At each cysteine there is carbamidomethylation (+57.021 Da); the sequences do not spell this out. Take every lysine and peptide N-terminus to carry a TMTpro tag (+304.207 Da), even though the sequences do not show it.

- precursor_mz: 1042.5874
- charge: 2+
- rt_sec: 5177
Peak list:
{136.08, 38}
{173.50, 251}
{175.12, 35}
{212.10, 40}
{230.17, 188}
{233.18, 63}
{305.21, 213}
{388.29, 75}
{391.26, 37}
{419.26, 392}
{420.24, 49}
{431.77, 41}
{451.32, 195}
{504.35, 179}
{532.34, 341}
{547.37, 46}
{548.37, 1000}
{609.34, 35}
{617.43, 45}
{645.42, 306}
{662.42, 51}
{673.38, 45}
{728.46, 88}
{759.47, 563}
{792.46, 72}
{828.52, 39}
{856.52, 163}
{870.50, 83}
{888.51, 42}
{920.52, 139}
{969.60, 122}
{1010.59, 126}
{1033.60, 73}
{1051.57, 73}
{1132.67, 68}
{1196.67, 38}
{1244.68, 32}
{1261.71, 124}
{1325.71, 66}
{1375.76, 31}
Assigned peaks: 451.32 y1 +K; 548.37 y2 +P; 662.42 y3 +N; 759.47 y4 +P; 888.51 y5 +E; 1051.57 y6 +Y; 419.26 b1 +N; 532.34 b2 +I; 645.42 b3 +L; 792.46 b4 +M(ox); 920.52 b5 +Q; 1033.60 b6 +L; 1196.67 b7 +Y; 1325.71 b8 +E; 870.50 y5-H2O; 1375.76 y9-CH4SO; 728.46 b4-CH4SO; 856.52 b5-CH4SO; 969.60 b6-CH4SO; 1132.67 b7-CH4SO; 1261.71 b8-CH4SO; 391.26 a1; 504.35 a2; 617.43 a3; 1010.59 precursor-CH4SO²⁺; 212.10 int PN; 136.08 imm Y; 305.21 tag ion
Best candidate: NILM(ox)QLYEPNPK
Assignment confidence: high, 99%
Modified residues: oxidation on M4; Monoisotopic mass: 2083.1633 Da; Bond coverage: 11 of 11; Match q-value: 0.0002; Source protein: SPARC-like protein 1 (Sparcl1, P24054); Location: 503-514; Residues whose order the peaks leave open: none

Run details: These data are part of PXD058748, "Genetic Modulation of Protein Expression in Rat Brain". Sampled organism(s): Rattus norvegicus. Sample conditions: material: whole brain. Protease for the digest: trypsin. Fragmentation was carried out by HCD, with Orbitrap Fusion as the instrument.